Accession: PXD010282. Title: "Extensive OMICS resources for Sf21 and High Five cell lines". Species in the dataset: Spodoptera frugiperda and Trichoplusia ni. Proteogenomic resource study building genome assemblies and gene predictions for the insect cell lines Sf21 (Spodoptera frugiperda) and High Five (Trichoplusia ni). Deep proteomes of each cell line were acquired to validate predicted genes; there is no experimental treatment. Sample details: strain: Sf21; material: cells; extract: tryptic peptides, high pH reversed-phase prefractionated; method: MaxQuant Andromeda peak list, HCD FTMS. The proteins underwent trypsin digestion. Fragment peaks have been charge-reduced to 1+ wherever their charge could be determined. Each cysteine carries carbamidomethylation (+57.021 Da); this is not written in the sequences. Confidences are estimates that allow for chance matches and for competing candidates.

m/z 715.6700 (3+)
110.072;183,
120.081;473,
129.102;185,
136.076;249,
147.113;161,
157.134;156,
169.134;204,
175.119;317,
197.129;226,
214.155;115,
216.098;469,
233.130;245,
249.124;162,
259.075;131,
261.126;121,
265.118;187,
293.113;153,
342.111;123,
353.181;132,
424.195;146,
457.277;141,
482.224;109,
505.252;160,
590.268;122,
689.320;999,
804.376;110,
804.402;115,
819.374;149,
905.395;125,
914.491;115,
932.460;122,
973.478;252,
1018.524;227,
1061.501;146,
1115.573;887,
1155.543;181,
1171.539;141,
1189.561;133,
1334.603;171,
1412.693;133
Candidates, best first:
  HASQPSITVDGFTDPSNSER, probability 0.90
Mods: none
Neutral mass: 2143.988 Da
Specificity: one end was not made by the enzyme
Order not shown by the fragments: H1-Q4, S6-F12, T13-D14, P15-E19
Fragment matches:
110.072;183 imm. H,
120.081;473 imm. F,
129.102;185 ?,
136.076;249 ?,
147.113;161 ?,
157.134;156 ?,
169.134;204 ?,
175.119;317 y1,
197.129;226 ?,
214.155;115 ?,
216.098;469 ?,
233.130;245 ?,
249.124;162 ?,
259.075;131 ?,
261.126;121 b5^2+,
265.118;187 ?,
293.113;153 ?,
342.111;123 ?,
353.181;132 ?,
424.195;146 b4,
457.277;141 ?,
482.224;109 ?,
505.252;160 ?,
590.268;122 b6-H2O,
689.320;999 y6,
804.376;110 ?,
804.402;115 b8-H2O,
819.374;149 ?,
905.395;125 y8,
914.491;115 ?,
932.460;122 ?,
973.478;252 ?,
1018.524;227 ?,
1061.501;146 ?,
1115.573;887 ?,
1155.543;181 ?,
1171.539;141 ?,
1189.561;133 ?,
1334.603;171 ?,
1412.693;133 ?